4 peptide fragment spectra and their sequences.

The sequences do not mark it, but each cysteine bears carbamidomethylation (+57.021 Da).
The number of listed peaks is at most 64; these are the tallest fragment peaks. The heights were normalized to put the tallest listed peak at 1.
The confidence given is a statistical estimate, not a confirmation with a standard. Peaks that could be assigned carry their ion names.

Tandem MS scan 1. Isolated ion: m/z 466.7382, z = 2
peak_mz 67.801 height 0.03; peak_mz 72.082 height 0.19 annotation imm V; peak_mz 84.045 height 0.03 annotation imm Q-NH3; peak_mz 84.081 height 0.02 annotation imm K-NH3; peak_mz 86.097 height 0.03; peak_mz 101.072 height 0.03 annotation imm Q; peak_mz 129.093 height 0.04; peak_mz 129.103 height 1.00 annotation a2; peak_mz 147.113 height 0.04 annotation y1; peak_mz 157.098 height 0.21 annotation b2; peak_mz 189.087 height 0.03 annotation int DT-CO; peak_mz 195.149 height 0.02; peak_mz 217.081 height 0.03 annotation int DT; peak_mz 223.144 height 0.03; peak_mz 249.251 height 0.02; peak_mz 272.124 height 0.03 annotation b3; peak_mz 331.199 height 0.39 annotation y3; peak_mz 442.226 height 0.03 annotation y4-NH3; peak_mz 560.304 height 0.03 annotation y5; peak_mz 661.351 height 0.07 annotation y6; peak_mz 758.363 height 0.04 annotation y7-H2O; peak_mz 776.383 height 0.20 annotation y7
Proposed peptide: GVDTTQPSK (prob. 99%)

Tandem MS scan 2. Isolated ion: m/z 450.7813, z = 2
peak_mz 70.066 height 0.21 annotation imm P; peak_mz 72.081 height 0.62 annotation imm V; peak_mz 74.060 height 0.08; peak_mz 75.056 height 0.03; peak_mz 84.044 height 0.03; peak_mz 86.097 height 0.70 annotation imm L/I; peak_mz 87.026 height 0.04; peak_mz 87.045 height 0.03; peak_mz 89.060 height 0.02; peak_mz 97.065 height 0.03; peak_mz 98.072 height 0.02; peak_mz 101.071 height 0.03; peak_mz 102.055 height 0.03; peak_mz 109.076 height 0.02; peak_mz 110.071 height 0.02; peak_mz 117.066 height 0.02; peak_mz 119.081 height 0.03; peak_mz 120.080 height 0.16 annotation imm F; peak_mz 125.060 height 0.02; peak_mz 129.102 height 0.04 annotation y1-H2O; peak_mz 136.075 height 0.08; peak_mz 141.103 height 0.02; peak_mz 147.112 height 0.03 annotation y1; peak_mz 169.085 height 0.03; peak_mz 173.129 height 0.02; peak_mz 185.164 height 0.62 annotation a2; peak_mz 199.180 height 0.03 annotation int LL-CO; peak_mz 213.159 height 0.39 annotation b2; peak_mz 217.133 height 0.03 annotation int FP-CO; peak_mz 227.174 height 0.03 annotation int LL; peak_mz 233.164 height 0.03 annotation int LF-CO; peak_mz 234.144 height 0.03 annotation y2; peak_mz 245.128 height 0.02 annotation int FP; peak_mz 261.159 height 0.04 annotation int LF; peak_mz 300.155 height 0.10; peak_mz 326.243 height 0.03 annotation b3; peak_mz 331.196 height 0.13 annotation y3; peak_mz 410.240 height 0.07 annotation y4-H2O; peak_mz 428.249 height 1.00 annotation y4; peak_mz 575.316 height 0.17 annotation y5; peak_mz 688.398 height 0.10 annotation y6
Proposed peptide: VLLFPPSK (prob. 99%)

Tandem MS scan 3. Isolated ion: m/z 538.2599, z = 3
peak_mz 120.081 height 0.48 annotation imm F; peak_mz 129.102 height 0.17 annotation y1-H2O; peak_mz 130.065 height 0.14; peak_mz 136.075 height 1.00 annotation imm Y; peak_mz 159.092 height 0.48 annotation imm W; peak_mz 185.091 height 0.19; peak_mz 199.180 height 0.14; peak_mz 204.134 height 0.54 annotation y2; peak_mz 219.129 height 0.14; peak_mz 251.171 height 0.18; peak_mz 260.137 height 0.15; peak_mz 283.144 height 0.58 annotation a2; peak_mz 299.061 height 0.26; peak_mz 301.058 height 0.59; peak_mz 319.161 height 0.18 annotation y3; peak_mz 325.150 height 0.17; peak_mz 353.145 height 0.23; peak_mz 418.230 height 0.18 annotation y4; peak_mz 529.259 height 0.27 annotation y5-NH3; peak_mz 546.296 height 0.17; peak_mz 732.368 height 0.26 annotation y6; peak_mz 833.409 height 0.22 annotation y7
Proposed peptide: YFPDGTVTWQVDGK (prob. 90%)

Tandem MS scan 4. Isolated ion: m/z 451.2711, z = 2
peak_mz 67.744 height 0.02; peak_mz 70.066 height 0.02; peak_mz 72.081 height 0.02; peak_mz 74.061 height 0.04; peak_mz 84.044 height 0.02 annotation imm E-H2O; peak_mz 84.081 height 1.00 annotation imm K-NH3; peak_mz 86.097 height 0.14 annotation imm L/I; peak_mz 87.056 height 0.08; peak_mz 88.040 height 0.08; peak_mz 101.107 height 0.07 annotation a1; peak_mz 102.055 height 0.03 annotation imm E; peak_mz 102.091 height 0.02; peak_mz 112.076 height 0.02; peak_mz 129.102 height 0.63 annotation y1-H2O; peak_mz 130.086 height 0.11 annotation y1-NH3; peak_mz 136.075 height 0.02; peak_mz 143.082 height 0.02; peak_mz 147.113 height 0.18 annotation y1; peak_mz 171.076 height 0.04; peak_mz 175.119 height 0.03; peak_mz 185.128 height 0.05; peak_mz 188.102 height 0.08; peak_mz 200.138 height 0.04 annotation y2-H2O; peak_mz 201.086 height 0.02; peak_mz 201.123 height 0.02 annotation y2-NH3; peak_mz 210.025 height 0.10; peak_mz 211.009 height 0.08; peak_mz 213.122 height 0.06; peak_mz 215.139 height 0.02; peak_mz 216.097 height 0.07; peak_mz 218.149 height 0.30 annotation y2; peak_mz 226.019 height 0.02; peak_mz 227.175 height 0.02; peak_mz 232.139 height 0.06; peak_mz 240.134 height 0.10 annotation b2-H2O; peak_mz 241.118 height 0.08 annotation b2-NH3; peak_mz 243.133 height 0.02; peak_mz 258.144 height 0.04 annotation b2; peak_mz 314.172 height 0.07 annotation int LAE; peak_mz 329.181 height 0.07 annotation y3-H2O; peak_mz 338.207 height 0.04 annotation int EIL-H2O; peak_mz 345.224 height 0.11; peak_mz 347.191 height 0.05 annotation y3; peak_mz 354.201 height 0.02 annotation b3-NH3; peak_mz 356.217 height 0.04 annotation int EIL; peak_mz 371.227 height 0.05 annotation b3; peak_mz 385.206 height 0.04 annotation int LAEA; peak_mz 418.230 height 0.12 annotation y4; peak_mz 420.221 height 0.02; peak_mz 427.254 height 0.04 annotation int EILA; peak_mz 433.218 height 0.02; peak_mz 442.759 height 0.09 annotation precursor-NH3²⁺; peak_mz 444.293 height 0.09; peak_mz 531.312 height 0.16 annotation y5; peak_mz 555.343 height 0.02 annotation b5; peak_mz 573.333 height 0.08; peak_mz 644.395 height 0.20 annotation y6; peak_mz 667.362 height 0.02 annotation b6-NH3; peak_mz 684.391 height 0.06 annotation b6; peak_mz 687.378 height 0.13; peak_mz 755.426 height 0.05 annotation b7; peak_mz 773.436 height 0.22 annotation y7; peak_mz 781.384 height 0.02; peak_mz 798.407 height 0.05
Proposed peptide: KEILAEAK (prob. 99%)

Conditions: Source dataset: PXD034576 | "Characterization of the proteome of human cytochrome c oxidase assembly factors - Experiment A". Source species: Homo sapiens. Affinity purification of the copper chaperones COX11, COX19 and PET191 from HEK293T cells, followed by LC-MS/MS, to identify their interacting proteins in cytochrome c oxidase assembly. A rabbit IgG immunoprecipitation serves as the negative control. The digestion used trypsin. Spectra from LTQ Orbitrap.